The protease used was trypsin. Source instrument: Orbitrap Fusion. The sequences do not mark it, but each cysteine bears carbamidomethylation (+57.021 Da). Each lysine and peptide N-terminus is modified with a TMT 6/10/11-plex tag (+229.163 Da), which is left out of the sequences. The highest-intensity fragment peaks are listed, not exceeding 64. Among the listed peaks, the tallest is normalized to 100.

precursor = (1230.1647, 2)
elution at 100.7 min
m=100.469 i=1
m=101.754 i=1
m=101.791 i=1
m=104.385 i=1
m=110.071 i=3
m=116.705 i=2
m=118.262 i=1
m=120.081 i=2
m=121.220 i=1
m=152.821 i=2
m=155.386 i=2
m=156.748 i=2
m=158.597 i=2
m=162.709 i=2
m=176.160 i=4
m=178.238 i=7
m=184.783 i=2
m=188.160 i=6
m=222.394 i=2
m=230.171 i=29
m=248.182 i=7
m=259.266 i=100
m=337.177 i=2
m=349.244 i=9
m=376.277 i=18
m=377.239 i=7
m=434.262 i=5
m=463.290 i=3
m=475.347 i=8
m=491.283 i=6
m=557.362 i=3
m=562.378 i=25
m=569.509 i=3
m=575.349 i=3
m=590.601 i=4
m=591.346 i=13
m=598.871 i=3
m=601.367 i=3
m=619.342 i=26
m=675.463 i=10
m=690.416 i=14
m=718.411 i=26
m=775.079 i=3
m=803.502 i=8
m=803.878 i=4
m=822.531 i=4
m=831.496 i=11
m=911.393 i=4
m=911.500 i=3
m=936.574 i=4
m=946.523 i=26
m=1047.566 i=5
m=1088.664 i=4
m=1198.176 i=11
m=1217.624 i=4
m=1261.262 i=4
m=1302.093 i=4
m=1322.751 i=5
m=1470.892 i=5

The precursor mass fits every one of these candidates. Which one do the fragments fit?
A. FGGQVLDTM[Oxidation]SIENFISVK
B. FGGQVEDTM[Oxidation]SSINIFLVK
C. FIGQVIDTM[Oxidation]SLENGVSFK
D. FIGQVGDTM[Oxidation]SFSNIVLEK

Selected: A, FGGQVLDTM[Oxidation]SIENFISVK. Matched b and y ions: 14 for A, 7 for B, 2 for C and 5 for D.

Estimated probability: 99%
What each peak is:
120.081 F immonium
230.171 intact tag
349.244 a1
376.277 y1
377.239 b1
434.262 b2
463.290 a3
475.347 y2
491.283 b3
562.378 y3
591.346 a4
619.342 b4
675.463 y4
690.416 a5
718.411 b5
803.502 a6
822.531 y5
831.496 b6
936.574 y6
946.523 b7
1047.566 b8
1198.176 prec-CH4SO++